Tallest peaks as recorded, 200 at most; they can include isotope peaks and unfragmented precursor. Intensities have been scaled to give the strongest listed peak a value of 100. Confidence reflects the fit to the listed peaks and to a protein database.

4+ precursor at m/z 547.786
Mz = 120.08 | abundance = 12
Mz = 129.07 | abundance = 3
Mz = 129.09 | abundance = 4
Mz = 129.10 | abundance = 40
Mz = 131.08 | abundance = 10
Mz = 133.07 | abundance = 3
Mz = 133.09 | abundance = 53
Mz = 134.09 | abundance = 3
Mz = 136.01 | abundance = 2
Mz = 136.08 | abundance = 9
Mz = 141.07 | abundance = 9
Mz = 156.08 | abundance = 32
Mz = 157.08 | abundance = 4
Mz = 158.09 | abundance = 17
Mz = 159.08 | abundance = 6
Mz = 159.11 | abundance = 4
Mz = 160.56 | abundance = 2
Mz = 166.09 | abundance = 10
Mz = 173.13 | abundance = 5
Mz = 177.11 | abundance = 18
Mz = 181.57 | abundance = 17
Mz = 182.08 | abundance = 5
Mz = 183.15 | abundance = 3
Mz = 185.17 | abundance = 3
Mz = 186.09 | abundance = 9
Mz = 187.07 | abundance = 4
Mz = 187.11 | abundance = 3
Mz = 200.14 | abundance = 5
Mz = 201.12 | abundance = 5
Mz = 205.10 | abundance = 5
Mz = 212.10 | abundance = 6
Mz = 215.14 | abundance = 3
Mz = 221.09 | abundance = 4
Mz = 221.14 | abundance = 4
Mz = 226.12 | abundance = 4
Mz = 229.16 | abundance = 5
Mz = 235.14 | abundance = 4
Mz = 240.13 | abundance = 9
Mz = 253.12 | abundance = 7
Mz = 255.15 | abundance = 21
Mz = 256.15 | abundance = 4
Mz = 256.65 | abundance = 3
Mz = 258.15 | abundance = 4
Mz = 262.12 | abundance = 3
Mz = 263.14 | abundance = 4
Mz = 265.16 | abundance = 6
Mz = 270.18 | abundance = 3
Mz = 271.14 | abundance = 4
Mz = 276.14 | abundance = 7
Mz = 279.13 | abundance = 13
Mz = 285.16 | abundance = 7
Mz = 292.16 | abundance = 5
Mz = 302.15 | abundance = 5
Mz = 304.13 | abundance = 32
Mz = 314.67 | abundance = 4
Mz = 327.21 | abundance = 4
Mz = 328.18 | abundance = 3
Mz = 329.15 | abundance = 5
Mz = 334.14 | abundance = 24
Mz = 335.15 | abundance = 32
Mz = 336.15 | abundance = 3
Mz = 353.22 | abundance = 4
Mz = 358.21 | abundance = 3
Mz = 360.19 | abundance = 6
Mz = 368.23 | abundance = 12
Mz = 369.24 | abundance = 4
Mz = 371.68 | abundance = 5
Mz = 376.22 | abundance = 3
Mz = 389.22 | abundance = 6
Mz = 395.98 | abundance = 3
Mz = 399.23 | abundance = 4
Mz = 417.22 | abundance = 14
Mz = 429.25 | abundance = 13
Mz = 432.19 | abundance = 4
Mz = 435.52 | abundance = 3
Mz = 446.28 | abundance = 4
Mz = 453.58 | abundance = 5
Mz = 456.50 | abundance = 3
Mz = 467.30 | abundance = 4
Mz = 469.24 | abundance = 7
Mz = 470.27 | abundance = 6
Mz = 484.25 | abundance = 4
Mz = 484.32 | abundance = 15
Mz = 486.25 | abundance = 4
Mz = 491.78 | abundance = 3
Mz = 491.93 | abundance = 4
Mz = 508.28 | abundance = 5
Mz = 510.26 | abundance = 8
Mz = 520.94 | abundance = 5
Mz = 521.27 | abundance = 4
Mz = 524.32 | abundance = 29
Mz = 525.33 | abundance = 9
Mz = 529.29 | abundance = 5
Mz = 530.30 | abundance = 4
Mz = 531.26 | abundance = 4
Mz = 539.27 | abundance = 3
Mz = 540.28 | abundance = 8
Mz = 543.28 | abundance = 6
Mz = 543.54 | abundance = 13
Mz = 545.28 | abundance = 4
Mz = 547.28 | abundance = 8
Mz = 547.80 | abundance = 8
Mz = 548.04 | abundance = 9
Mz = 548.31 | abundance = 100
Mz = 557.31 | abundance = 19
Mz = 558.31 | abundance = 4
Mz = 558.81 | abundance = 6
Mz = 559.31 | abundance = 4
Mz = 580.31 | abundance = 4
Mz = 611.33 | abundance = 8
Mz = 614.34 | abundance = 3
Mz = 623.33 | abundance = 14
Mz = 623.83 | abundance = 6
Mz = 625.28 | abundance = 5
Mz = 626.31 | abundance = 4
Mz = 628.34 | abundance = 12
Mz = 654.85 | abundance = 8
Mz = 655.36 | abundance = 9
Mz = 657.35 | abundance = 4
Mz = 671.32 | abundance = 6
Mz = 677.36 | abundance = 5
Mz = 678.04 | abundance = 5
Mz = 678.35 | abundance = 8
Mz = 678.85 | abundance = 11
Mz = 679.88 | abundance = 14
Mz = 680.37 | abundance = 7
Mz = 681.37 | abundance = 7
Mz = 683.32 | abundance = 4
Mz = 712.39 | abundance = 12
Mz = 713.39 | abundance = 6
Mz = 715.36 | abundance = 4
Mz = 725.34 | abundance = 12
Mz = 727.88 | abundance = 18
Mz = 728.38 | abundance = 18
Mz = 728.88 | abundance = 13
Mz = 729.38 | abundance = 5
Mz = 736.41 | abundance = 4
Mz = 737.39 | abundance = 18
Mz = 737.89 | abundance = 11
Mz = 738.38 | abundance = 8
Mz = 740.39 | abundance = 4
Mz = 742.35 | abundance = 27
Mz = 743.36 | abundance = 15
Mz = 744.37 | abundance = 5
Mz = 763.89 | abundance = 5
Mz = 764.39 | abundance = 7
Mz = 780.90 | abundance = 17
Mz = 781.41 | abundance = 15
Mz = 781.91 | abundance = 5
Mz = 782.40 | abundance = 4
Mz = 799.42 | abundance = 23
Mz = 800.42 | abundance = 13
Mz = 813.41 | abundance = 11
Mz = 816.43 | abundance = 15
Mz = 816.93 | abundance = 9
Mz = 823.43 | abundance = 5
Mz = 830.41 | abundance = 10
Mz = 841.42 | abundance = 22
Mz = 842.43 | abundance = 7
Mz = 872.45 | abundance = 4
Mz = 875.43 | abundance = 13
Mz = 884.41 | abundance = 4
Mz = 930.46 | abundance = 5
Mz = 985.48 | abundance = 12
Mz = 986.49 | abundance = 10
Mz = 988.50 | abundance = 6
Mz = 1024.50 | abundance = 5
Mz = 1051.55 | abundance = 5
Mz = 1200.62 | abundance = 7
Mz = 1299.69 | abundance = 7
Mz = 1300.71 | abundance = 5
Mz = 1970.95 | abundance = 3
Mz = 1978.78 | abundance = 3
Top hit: SAKAAQASDLEKIHLDEKSF [very strong, 99%]
Mods: none
Chemical formula: C95H154N26O33
Theoretical neutral mass: 2187.1172 Da
Intensity explained: 29%
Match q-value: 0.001
Observed mass: 2187.115 Da
Residues whose order the peaks leave open: S1-A2, K3-A4, E17-K18
Interpreted peaks:
  166.09 y1
  253.12 y2
  510.26 y4
  625.28 y5
  738.38 y6
  875.43 y7
  988.50 y8
  558.81 y9++
  623.33 y10++
  679.88 y11++
  453.58 y11+++
  737.39 y12++
  491.93 y12+++
  780.90 y13++
  520.94 y13+++
  816.43 y14++
  677.36 y18+++
  159.08 b2
  358.21 b4
  429.25 b5
  557.31 b6
  628.34 b7
  314.67 b7++
  830.41 b9
  1200.62 b12
  657.35 b13++
  304.13 y5-H2O++
  486.25 y8-NH3++
  728.38 y12-H2O++
  141.07 b2-H2O
  540.28 b6-NH3
  611.33 b7-NH3
  131.08 a2
  543.28 precursor-H2O++++
  543.54 precursor-NH3++++
  271.14 internal AAQ
  484.32 internal LEKI
  120.08 imm F
  521.27 y13+++ 13C
  558.31 b6 13C
  559.31 y9++ 13C
  623.83 y10++ 13C
  728.88 y12-H2O++ 13C
  729.38 y12-H2O++ 13C2
  737.89 y12++ 13C
  781.41 y13++ 13C
  781.91 y13++ 13C2
  816.93 y14++ 13C

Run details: Organism: Homo sapiens. The digestion used chymotrypsin. Peptides were fragmented with HCD and the spectra were recorded on Orbitrap Eclipse.